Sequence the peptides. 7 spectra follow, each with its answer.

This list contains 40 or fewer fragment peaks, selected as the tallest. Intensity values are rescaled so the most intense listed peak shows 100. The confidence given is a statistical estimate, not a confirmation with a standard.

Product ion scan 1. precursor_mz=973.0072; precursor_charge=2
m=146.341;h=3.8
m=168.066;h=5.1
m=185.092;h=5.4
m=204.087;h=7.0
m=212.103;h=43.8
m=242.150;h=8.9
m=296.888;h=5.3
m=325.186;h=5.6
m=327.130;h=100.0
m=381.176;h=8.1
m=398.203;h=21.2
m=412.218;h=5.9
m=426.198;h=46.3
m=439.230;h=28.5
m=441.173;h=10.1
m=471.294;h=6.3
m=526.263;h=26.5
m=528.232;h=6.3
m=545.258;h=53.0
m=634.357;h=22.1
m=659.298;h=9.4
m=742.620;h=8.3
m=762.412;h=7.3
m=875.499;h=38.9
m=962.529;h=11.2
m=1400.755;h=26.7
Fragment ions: 327.130 -> internal-PND, 545.258 -> y5, 426.198 -> internal-PNDV, 875.499 -> b7, 439.230 -> internal-PNLN, 1400.755 -> b12, 962.529 -> b8, 441.173 -> internal-NPND, 659.298 -> y6, 242.150 -> b2, 762.412 -> b6, 528.232 -> y5-17, 471.294 -> b4, 412.218 -> internal-ISPN, 325.186 -> internal-PNL
Peptide matches: {"LQKTQYISPNLNPNDVT": "high, 90%"}
Mods: none
Elemental formula: C85H137N23O29
Share of listed intensity explained: 70%
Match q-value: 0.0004
Precursor neutral mass: 1944.000 Da
Order not fixed by the main ion series: L1-Q2, K3-T4, Q5-Y6, P9-L11, P13-T17

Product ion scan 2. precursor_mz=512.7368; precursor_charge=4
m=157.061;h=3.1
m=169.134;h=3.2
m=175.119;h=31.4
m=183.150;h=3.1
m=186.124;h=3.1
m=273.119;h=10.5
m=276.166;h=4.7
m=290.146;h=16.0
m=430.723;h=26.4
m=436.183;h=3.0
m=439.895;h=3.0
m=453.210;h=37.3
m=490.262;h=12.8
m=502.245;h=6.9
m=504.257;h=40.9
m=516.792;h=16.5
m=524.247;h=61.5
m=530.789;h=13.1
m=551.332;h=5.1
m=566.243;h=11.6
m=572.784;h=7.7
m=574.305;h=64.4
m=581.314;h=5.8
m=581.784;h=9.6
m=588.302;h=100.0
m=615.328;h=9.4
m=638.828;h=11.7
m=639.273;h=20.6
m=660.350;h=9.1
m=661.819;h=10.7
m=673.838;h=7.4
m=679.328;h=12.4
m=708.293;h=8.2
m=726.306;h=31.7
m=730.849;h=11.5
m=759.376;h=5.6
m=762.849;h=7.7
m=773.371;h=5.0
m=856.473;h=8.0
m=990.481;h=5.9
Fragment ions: 588.302 -> b10^2, 524.247 -> y4, 504.257 -> b8^2, 453.210 -> y3, 726.306 -> y6, 175.119 -> y1, 430.723 -> b7^2, 639.273 -> y5, 290.146 -> y2, 661.819 -> b11^2, 273.119 -> y2-17, 708.293 -> y6-18, 762.849 -> b13^2, 990.481 -> b8-17, 436.183 -> y3-17
Peptide matches: {"DERFGVRFPAM(+15.99)SDAYDR": "very high, 99%"}
Mods: oxidation on M11
Elemental formula: C88H130N26O29S
Share of listed intensity explained: 62%
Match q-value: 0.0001
Precursor neutral mass: 2046.918 Da
Order not fixed by the main ion series: D1-R7, P9-A10

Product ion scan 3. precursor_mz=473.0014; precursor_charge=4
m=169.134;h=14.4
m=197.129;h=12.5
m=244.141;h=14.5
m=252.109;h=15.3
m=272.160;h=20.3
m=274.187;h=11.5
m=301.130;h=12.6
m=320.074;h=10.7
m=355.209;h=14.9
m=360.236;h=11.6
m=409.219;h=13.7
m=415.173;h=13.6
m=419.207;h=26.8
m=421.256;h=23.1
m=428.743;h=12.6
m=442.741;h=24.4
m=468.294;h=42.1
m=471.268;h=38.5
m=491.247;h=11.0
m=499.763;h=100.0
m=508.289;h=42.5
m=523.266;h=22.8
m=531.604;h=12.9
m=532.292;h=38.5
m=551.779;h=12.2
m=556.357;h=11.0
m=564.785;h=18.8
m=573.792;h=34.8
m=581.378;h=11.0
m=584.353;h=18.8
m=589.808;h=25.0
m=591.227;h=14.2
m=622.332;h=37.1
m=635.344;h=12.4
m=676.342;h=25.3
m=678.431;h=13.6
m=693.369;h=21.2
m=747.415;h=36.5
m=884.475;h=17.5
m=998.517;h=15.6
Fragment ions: 499.763 -> b8^2, 508.289 -> y4, 471.268 -> b4, 622.332 -> y5, 747.415 -> b6, 676.342 -> y6-17, 589.808 -> b10-18^2, 442.741 -> b7^2, 421.256 -> y3, 693.369 -> y6, 584.353 -> b5, 884.475 -> b7, 998.517 -> b8, 252.109 -> internal-HN, 244.141 -> b2, 415.173 -> internal-YHN, 301.130 -> internal-YH, 274.187 -> y2, 491.247 -> b8-17^2, 556.357 -> a5
Peptide matches: {"SRVQIYHNPTANSFRV": "very high, 99%"}
Mods: none
Elemental formula: C83H129N27O24
Share of listed intensity explained: 58%
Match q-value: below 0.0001
Precursor neutral mass: 1887.976 Da
Order not fixed by the main ion series: S1-R2, V3-Q4, P9-T10, R15-V16

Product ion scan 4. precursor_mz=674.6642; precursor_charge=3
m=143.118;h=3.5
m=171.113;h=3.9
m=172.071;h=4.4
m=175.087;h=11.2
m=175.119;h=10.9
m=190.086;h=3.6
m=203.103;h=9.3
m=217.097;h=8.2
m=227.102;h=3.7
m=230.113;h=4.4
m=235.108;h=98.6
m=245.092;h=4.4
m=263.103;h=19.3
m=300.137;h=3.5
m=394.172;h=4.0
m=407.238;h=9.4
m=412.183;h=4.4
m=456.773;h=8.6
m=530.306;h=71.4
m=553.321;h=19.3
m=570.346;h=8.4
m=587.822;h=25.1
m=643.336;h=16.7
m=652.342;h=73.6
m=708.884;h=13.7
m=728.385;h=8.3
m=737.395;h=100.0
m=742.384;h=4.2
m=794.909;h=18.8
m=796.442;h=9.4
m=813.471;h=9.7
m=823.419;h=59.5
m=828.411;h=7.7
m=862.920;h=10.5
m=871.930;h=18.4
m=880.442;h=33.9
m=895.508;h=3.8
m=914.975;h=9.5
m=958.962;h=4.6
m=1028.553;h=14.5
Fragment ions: 737.395 -> y14^2, 235.108 -> a2, 652.342 -> y12^2, 530.306 -> y10^2, 823.419 -> y16^2, 880.442 -> y17^2, 587.822 -> y11^2, 553.321 -> y5-17, 263.103 -> b2, 794.909 -> y15^2, 871.930 -> y17-17^2, 643.336 -> y12-18^2, 708.884 -> y13^2, 175.119 -> y1, 813.471 -> y8, 407.238 -> y8^2, 796.442 -> y8-17, 456.773 -> y9^2, 570.346 -> y5, 728.385 -> y14-18^2, 245.092 -> b2-18, 172.071 -> internal-NG, 171.113 -> internal-GI, 895.508 -> y9-17, 143.118 -> internal-GI-28
Peptide matches: {"DFNGDGIEDFVSGVPRAAR": "very high, 99%"}
Mods: none
Elemental formula: C87H132N26O30
Share of listed intensity explained: 86%
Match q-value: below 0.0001
Precursor neutral mass: 2020.971 Da
Order not fixed by the main ion series: D1-F2, S12-V14, P15-A18

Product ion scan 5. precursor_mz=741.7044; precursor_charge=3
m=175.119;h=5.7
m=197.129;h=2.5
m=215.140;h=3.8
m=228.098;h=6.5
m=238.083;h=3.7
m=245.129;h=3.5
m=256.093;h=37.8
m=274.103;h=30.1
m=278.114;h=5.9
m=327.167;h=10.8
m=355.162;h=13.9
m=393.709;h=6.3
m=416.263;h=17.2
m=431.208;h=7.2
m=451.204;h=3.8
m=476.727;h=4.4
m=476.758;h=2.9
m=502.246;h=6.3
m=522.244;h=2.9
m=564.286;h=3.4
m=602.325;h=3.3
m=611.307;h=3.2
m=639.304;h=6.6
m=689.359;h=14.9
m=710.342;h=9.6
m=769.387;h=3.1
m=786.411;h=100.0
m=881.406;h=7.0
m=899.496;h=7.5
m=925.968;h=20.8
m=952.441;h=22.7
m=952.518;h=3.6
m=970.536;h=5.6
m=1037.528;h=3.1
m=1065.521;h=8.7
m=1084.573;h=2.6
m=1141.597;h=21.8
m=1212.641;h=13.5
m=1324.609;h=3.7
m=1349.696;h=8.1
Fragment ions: 786.411 -> y7, 256.093 -> b3-18, 274.103 -> b3, 1141.597 -> y11, 925.968 -> y17^2, 416.263 -> y3, 689.359 -> y6, 355.162 -> b4-18, 1212.641 -> y12, 710.342 -> b14-18^2, 1349.696 -> y13, 899.496 -> y8, 431.208 -> internal-PFW, 639.304 -> internal-PFWAH, 502.246 -> internal-PFWA, 393.709 -> y7^2, 175.119 -> y1, 970.536 -> y9, 1324.609 -> b13, 952.518 -> y9-18, 245.129 -> internal-PF, 602.325 -> y5, 769.387 -> y7-17, 1084.573 -> y10, 197.129 -> internal-VP
Peptide matches: {"DGTVPFWAHAGNAIPSADQIR": "very high, 99%"}
Mods: none
Elemental formula: C99H147N29O30
Share of listed intensity explained: 79%
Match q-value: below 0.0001
Precursor neutral mass: 2222.091 Da
Order not fixed by the main ion series: D1-T3, P5-A8, A17-D18, Q19-I20

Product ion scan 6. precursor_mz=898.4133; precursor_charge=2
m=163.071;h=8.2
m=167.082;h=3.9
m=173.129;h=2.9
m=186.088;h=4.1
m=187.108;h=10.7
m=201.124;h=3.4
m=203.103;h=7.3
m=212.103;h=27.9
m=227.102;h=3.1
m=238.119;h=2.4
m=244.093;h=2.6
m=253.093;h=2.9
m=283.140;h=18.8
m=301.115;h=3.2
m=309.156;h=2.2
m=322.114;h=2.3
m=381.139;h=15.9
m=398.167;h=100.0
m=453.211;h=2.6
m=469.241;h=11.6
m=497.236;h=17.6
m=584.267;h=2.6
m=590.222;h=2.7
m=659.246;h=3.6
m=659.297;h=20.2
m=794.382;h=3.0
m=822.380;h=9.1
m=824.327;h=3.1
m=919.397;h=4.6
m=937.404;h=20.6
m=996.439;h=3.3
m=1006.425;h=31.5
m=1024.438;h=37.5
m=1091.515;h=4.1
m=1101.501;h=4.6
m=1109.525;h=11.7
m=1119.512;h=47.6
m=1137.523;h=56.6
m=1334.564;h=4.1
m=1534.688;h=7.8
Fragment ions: 398.167 -> internal-PNAD, 1137.523 -> b10, 1119.512 -> b10-18, 1024.438 -> b9, 1006.425 -> b9-18, 212.103 -> internal-PN, 937.404 -> b8, 659.297 -> y7, 283.140 -> internal-PNA, 497.236 -> internal-PNADV, 1109.525 -> a10, 187.108 -> internal-VS, 822.380 -> b7, 163.071 -> y2, 1534.688 -> b14, 919.397 -> b8-18, 186.088 -> internal-NA, 201.124 -> b2, 996.439 -> a9, 301.115 -> internal-NAD, 794.382 -> a7, 173.129 -> a2, 253.093 -> internal-HD, 584.267 -> internal-PNADVS, 453.211 -> internal-HDSI
Peptide matches: {"ISFSSYHDSIPNADVSG": "high, 90%"}
Mods: none
Elemental formula: C78H114N20O29
Share of listed intensity explained: 86%
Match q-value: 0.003
Precursor neutral mass: 1794.812 Da
Order not fixed by the main ion series: I1-S2, F3-H7, P11-D14, S16-G17

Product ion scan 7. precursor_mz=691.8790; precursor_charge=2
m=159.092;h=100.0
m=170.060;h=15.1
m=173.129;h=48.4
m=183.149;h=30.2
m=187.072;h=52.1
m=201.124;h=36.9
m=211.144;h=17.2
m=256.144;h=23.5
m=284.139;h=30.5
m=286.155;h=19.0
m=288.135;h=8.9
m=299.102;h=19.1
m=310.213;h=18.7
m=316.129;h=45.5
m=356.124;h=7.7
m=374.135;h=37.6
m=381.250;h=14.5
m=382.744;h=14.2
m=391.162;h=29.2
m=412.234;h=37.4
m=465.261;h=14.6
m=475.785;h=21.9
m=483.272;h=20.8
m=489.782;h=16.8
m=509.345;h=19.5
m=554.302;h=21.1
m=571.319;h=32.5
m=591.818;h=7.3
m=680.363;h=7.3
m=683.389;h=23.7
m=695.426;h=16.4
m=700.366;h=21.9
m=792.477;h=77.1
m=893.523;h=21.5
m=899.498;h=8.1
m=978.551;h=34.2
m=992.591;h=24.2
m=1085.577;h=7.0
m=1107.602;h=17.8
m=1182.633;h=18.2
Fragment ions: 159.092 -> imm(W), 187.072 -> y2-18, 173.129 -> a2, 412.234 -> internal-PWK, 201.124 -> b2, 391.162 -> y3, 992.591 -> b9, 683.389 -> b6, 700.366 -> y6, 893.523 -> b8, 483.272 -> internal-PWKA, 310.213 -> internal-PIV, 1182.633 -> y10, 381.250 -> internal-APIV, 899.498 -> y8, 591.818 -> y10^2, 1085.577 -> y9
Peptide matches: {"VTPWKAPIVWEG": "very high, 99%"}
Mods: none
Elemental formula: C68H99N15O16
Share of listed intensity explained: 47%
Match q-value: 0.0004
Precursor neutral mass: 1381.743 Da
Order not fixed by the main ion series: V1-T2, K5-A6, P7-I8, W10-G12

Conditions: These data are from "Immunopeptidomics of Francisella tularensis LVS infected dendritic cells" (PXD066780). No enzymatic digestion preceded the measurement of these peptides. For these measurements the instrument was Q Exactive.